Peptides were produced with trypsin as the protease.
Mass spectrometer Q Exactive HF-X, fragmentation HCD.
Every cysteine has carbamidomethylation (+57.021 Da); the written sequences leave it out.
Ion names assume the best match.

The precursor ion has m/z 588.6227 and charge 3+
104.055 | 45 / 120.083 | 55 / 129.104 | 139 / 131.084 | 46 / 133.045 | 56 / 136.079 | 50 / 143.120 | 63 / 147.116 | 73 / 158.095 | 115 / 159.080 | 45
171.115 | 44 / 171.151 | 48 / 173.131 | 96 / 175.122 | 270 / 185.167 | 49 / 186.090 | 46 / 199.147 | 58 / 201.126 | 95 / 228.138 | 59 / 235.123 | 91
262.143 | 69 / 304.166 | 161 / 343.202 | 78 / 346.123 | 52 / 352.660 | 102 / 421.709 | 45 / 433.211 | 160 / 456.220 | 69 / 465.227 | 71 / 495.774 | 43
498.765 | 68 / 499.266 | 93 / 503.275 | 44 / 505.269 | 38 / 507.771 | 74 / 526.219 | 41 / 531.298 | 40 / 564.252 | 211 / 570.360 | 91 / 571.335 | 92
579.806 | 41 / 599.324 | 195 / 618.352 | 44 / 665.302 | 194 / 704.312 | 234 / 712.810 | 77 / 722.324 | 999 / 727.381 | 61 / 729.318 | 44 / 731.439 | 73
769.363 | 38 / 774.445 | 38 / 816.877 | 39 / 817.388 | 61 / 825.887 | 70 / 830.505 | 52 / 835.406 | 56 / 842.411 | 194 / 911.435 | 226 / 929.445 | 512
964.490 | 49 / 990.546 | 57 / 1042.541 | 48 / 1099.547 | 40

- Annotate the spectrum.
  175.122 y(1) +R; 304.166 y(2) +E; 433.211 y(3) +E; 564.252 y(4) +M; 665.302 y(5) +T; 722.324 y(6) +G; 835.406 y(7) +I; 825.887 y(14)++; 228.138 b(2) +LN; 499.266 b(4) +DR; 727.381 b(6) +VE; 842.411 b(7) +D; 421.709 b(7)++; 929.445 b(8) +S; 465.227 b(8)++; 1042.541 b(9) +I; 1099.547 b(10) +G; 158.095 y(1)-NH3; 704.312 y(6)-H2O; 352.660 y(6)-H2O++; 816.877 y(14)-H2O++; 911.435 b(8)-H2O; 456.220 b(8)-H2O++; 131.084 internal GT-CO; 143.120 internal IG-CO; 159.080 internal GT; 171.115 internal IG; 173.131 internal SI-CO; 201.126 internal SI; 104.055 immonium M

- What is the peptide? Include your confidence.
  LNDRVEDSIGTMEER (almost certain, 99%)

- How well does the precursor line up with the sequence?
  m/z calculated: 588.6125. Resulting error: +17.4 ppm.